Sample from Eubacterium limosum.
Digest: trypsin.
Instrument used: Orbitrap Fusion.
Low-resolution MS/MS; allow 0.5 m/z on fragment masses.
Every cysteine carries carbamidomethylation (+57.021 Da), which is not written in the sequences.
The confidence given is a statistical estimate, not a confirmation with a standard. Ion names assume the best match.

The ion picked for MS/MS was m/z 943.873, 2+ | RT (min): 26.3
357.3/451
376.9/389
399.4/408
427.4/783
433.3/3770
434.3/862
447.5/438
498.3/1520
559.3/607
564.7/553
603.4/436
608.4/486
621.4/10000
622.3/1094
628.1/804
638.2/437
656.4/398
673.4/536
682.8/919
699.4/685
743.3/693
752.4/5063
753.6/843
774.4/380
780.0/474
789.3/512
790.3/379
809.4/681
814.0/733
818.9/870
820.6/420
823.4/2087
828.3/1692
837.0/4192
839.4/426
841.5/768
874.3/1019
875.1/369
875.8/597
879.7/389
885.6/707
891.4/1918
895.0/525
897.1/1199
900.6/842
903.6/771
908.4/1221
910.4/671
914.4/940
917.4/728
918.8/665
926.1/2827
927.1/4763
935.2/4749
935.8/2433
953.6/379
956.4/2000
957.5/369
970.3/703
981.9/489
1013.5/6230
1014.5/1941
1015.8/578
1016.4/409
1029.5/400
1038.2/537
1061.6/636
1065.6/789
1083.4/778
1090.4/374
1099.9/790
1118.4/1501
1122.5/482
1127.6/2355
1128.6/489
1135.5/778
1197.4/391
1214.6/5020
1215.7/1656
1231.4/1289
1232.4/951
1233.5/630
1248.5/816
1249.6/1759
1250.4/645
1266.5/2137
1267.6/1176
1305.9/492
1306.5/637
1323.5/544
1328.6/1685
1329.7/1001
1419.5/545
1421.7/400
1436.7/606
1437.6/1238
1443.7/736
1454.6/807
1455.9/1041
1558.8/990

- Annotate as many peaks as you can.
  [(433.3, "y(5)"), (621.4, "y(7) +GM"), (752.4, "y(8) +M"), (956.4, "y(10) +GF"), (1013.5, "y(11) +G"), (1127.6, "y(12) +N"), (1214.6, "y(13) +S"), (1328.6, "y(14) +N"), (1443.7, "y(15) +D"), (1558.8, "y(16) +D"), (780.0, "y(16)^2"), (837.0, "y(17)^2 +N"), (559.3, "b(5)"), (673.4, "b(6) +N"), (874.3, "b(8) +SN"), (1135.5, "b(11) +GGF"), (1266.5, "b(12) +M"), (1323.5, "b(13) +G"), (1454.6, "b(14) +M"), (603.4, "y(7)-18"), (498.3, "y(11)-18^2"), (743.3, "b(7)-17"), (914.4, "b(9)-17"), (1118.4, "b(11)-17"), (1248.5, "b(12)-18"), (1306.5, "b(13)-17"), (1437.6, "b(14)-17"), (935.2, "precursor-18^2"), (434.3, "y(5) M+1"), (622.3, "y(7) M+1"), (753.6, "y(8) M+1"), (957.5, "y(10) M+1"), (1014.5, "y(11) M+1"), (1128.6, "y(12) M+1"), (1215.7, "y(13) M+1"), (1267.6, "b(12) M+1"), (1329.7, "y(14) M+1")]

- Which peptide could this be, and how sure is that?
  {"VDNDDNSNGGFMGMGGGSR": 0.99}

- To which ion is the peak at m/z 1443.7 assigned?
  What appears at m/z 1443.7 is y(15), namely the last 15 residues (DNSNGGFMGMGGGSR), charge 1+.

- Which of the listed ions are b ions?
  b5, b6, b8, b11, b12, b13 and b14.

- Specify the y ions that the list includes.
  y5, y7, y8, y10, y11, y12, y13, y14, y15, y16 and y17.

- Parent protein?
  Alkaline-shock protein (B2M23_01000, A0AAC9W1M5), residues 153 to 171.